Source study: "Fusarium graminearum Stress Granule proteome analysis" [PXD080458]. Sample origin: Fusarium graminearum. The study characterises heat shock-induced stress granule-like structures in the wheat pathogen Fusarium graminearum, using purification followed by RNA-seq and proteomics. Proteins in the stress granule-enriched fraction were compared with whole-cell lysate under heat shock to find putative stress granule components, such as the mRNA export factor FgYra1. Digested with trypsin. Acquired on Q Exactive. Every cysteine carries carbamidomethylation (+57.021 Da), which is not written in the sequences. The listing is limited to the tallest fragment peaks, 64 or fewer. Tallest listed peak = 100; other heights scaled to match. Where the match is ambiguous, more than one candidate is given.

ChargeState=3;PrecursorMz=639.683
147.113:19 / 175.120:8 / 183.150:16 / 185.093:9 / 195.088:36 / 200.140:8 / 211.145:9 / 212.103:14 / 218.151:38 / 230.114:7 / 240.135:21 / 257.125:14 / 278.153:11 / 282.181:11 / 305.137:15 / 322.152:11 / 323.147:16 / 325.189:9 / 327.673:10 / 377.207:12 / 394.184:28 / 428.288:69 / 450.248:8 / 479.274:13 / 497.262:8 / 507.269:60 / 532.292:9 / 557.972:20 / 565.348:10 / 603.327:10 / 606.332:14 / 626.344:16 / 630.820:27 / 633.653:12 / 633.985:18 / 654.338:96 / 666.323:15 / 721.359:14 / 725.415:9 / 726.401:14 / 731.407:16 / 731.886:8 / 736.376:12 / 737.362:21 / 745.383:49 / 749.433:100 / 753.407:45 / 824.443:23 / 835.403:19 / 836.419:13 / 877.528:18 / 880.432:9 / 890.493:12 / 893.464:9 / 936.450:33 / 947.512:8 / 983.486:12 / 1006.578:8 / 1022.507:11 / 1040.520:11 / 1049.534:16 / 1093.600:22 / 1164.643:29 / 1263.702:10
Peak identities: 749.433 y7+ | 654.338 b6+ | 428.288 y4+ | 507.269 b5+ | 745.383 b14++ | 753.407 b7+ | 218.151 y2+ | 195.088 b2+ | 1164.643 y11+ | 394.184 b4+ | 824.443 b8+ | 1093.600 y10+ | 147.113 y1+ | 877.528 y8+ | 323.147 b3+ | 183.150 int. PI-CO | 626.344 a6+ | 305.137 b3-H2O+ | 257.125 int. GQA | 479.274 a5+ | 736.376 b7-NH3+ | 890.493 y17++ | 377.207 b7++ | 282.181 int. PIA | 322.152 int. PSH | 1040.520 b10+ | 1022.507 b10-H2O+ | 603.327 int. PSHPIA | 327.673 b6++ | 565.348 y5+ | 1263.702 y12+ | 532.292 int. PSHPI | 725.415 a7+ | 211.145 int. PI | 893.464 b9-H2O+ | 185.093 int. PS | 450.248 int. KPSH | 1006.578 y9+ | 200.140 y2-H2O+
Plausible peptides:
* HGQALFVASEKPSHPIAK (99%)
Mods: none
Calculated monoisotopic mass: 1916.0268 Da
Share of listed intensity explained: 71%
Backbone bonds with an ion: 15 of 17
Protein match: Luciferase domain-containing protein (FUG_LOCUS421397, A0A4U9F4N8)
Position in protein: 159-176
Precursor neutral mass: 1916.027 Da
Order not shown by the fragments: P12-S13, P15-I16